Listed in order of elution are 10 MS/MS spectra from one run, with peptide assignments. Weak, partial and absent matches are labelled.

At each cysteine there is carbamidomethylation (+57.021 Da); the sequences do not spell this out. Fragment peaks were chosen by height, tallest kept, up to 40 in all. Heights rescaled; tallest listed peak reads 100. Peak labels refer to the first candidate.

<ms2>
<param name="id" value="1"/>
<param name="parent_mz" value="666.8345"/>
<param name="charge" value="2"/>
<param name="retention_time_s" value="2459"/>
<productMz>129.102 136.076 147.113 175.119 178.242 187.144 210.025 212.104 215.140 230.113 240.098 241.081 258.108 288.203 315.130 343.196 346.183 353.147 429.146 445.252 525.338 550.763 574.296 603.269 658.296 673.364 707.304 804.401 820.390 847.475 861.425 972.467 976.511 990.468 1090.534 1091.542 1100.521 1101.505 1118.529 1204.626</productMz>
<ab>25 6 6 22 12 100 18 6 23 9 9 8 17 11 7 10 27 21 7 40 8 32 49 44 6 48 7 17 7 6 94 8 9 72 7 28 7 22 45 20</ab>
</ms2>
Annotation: y1 at 175.119 | y3 at 346.183 | y4 at 445.252 | y5 at 574.296 | y6 at 673.364 | y7 at 804.401 | y8 at 861.425 | y9 at 990.468 | y10 at 1118.529 | b2 at 215.140 | b3 at 343.196 | y9-H2O at 972.467 | y10-H2O at 1100.521 | y10-NH3 at 1101.505 | y10-H2O²⁺ at 550.763 | a2 at 187.144 | QE-CO internal at 230.113 | QE-H2O internal at 240.098 | QE internal at 258.108 | QEG internal at 315.130
Shortlist:
  TLQEGMVEVGNR (near certain)

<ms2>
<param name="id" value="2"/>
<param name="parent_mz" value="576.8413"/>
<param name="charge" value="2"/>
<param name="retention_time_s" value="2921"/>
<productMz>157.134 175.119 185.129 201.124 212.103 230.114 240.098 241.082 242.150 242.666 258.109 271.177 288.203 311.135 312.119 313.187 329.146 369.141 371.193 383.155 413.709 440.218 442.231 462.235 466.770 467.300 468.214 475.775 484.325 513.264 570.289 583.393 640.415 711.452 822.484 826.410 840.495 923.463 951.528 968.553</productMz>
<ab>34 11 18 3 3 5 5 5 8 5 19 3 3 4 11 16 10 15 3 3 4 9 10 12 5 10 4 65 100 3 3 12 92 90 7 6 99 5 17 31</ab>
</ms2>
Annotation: y1 at 175.119 | y2 at 288.203 | y4 at 484.325 | y5 at 583.393 | y6 at 640.415 | y7 at 711.452 | y8 at 840.495 | y9 at 968.553 | b2 at 185.129 | b3 at 313.187 | b4 at 442.231 | b5 at 513.264 | b6 at 570.289 | y2-NH3 at 271.177 | y4-NH3 at 467.300 | y8-H2O at 822.484 | y9-NH3 at 951.528 | y9-H2O²⁺ at 475.775 | a2 at 157.134 | QE-CO internal at 230.114 | QE-H2O internal at 240.098 | LQ internal at 242.150 | QE internal at 258.109 | QEA-H2O internal at 311.135 | QEA internal at 329.146 | LQE internal at 371.193
Shortlist:
  ALQEAGVPVLR (near certain)

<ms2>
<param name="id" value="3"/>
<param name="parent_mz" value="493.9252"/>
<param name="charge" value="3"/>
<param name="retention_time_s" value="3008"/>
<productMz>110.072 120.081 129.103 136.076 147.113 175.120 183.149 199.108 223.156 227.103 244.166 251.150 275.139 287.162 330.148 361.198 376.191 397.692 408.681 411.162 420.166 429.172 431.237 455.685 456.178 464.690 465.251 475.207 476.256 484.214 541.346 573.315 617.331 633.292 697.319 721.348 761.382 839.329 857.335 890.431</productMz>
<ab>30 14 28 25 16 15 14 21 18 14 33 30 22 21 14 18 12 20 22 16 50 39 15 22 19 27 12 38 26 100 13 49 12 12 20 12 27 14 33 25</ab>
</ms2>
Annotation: y1 at 175.120 | y5 at 573.315 | y5²⁺ at 287.162 | b6 at 697.319 | b7²⁺ at 397.692 | y3-H2O at 361.198 | imm(H) at 110.072 | imm(F) at 120.081
Shortlist:
  FHHGFAPLPPGFR (very likely)

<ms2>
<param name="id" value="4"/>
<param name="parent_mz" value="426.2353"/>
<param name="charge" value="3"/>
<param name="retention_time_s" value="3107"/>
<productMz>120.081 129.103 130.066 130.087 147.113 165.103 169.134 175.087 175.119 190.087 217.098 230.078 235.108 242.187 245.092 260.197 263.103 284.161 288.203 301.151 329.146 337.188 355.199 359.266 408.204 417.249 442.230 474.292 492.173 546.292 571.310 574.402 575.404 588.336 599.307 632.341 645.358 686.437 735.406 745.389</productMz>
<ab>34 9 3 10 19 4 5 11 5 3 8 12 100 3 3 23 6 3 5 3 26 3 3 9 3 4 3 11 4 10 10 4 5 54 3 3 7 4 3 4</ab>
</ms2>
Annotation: y1 at 175.119 | y2 at 288.203 | y3 at 417.249 | y4 at 546.292 | y5 at 645.358 | b6 at 632.341 | imm(F) at 120.081
Shortlist:
  GKFEAVVEEIR (near certain)
Probable second peptide in the scan: DFNDVLK (2+), giving y1 at 147.113 | y2 at 260.197 | b2 at 263.103 | y3 at 359.266 | y4 at 474.292 | b4 at 492.173 | y5 at 588.336 | y6 at 735.406

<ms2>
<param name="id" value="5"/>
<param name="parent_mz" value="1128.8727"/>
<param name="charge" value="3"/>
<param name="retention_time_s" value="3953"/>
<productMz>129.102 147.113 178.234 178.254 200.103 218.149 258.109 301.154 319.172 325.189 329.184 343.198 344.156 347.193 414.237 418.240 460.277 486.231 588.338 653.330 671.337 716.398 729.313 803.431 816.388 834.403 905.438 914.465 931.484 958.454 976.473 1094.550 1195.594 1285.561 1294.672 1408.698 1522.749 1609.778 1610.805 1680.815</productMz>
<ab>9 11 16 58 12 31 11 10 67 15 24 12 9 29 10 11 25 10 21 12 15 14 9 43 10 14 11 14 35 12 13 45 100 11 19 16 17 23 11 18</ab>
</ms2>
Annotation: y1 at 147.113 | y2 at 218.149 | y3 at 347.193 | y4 at 460.277 | y5 at 588.338 | y6 at 716.398 | y7 at 803.431 | y8 at 931.484 | y9 at 1094.550 | y10 at 1195.594 | y11 at 1294.672 | y12 at 1408.698 | y13 at 1522.749 | y14 at 1609.778 | y15 at 1680.815 | b3 at 343.198 | b4 at 414.237 | b7 at 671.337 | b8 at 834.403 | b9 at 905.438 | b10 at 976.473 | y1-H2O at 129.102 | y3-H2O at 329.184 | y8-NH3 at 914.465 | b3-H2O at 325.189 | b7-H2O at 653.330 | b8-H2O at 816.388 | b10-H2O at 958.454 | QA internal at 200.103 | QE internal at 258.109 | TQA internal at 301.154 | QSQ internal at 344.156
Shortlist:
  LTQAEGAYAAAQGQESQASNNVTYQSQQIEAK (near certain)

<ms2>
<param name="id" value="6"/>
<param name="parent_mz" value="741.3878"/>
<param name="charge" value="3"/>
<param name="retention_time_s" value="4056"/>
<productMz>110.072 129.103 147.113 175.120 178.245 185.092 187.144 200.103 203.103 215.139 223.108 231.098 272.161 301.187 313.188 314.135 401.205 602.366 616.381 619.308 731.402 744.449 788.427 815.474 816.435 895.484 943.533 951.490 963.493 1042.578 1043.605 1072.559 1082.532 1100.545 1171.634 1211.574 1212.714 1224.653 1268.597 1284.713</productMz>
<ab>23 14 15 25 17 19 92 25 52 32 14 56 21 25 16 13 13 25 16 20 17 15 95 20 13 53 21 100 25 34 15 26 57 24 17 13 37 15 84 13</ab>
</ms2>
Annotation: y1 at 175.120 | y6 at 616.381 | y7 at 744.449 | y8 at 815.474 | y9 at 943.533 | y12 at 1212.714 | y17²⁺ at 895.484 | b2 at 231.098 | b3-H2O at 314.135 | a2 at 203.103 | imm(H) at 110.072
Shortlist:
  TETTPDDIHGIVQAQGVLTAR (very likely)
Probable second peptide in the scan: TLGEMYGETAAAIR (2+), giving b2 at 215.139 | b3 at 272.161 | b4 at 401.205 | y6 at 602.366 | y7 at 731.402 | y8 at 788.427 | y9 at 951.490 | y10 at 1082.532 | y11 at 1211.574 | y12 at 1268.597

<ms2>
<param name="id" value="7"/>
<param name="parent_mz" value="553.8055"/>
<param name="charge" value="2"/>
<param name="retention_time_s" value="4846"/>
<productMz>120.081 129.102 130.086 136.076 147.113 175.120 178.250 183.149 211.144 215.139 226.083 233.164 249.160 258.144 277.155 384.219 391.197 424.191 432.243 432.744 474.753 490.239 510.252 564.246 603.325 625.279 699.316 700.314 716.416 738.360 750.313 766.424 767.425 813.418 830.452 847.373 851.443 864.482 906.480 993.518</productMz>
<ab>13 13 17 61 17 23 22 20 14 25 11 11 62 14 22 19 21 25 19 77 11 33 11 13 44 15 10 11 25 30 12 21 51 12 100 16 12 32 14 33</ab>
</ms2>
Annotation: y1 at 175.120 | y3 at 490.239 | y4 at 603.325 | y5 at 716.416 | y6 at 830.452 | y7 at 993.518 | b2 at 277.155 | b3 at 391.197 | y6-NH3 at 813.418 | a2 at 249.160 | imm(Y) at 136.076
Shortlist:
  LYNLIWER (near certain)

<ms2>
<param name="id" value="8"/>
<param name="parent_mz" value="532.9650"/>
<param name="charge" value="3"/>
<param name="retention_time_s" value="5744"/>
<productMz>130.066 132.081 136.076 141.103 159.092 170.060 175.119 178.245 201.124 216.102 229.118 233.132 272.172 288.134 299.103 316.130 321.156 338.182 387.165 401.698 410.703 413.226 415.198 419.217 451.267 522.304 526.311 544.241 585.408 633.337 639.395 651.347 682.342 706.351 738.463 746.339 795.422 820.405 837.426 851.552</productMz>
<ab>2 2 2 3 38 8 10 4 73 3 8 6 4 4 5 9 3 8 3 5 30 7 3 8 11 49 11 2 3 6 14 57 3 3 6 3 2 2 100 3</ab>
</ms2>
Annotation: y1 at 175.119 | y3 at 413.226 | y4 at 526.311 | y5 at 639.395 | y6 at 738.463 | y7 at 851.552 | b7 at 746.339 | b7-CH4SO at 682.342 | b8-CH4SO at 795.422 | a2 at 233.132
Shortlist:
  M[Oxidation]LGDLAELVLITHR (very likely)
Probable second peptide in the scan: DIWEALYR (2+), giving b2 at 229.118 | y2 at 338.182 | b3 at 415.198 | y3 at 451.267 | y4 at 522.304 | b4 at 544.241 | y5 at 651.347 | y6 at 837.426

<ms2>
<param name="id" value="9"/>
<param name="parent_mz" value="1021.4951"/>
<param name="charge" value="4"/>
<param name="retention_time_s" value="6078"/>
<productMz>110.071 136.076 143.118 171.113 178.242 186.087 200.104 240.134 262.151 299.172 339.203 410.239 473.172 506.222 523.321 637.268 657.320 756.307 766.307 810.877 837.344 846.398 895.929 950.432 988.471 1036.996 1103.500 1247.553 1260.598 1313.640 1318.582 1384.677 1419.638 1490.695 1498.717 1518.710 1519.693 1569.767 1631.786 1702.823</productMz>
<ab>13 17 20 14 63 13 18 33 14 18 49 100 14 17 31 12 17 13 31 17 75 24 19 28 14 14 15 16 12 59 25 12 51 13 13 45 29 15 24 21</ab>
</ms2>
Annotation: y8 at 988.471 | y9 at 1103.500 | y11 at 1313.640 | y11²⁺ at 657.320 | y12 at 1384.677 | y13 at 1498.717 | y14 at 1569.767 | y26²⁺ at 1490.695 | b2 at 171.113 | a2 at 143.118 | QVDY internal at 506.222 | imm(H) at 110.071 | imm(Y) at 136.076
Shortlist:
  GIVTNQVDYLTADEEDKYFIAQANAPLDEEGHFLEK (toss-up)

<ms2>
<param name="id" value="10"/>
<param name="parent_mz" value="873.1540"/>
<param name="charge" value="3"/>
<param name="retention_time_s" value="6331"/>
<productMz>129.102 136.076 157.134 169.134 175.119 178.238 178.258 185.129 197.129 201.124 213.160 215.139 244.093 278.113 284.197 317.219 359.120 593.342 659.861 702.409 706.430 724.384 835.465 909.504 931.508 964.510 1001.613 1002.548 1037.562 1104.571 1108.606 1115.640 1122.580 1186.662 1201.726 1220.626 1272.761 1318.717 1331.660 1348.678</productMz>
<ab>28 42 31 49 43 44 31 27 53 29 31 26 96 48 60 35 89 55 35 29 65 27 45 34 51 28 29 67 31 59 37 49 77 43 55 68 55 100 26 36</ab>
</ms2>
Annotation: y6 at 702.409 | y8 at 931.508 | y9 at 1002.548 | y10 at 1115.640 | y11 at 1186.662 | b6 at 593.342 | b7 at 706.430 | b8 at 835.465 | b9 at 964.510 | b11 at 1122.580 | b13 at 1318.717 | b13²⁺ at 659.861 | y1-H2O at 129.102 | b11-H2O at 1104.571 | VIA internal at 284.197
Shortlist:
  HGTLALIEEGTPVIALATQAELLEK (very likely)

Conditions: Sample organism: Moorella thermoacetica ATCC 39073. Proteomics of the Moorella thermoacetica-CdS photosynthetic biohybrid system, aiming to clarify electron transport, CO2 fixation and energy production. Sample details: strain: ATCC 39073. Digested with trypsin. Fragmentation: HCD; instrument: Orbitrap Fusion Lumos.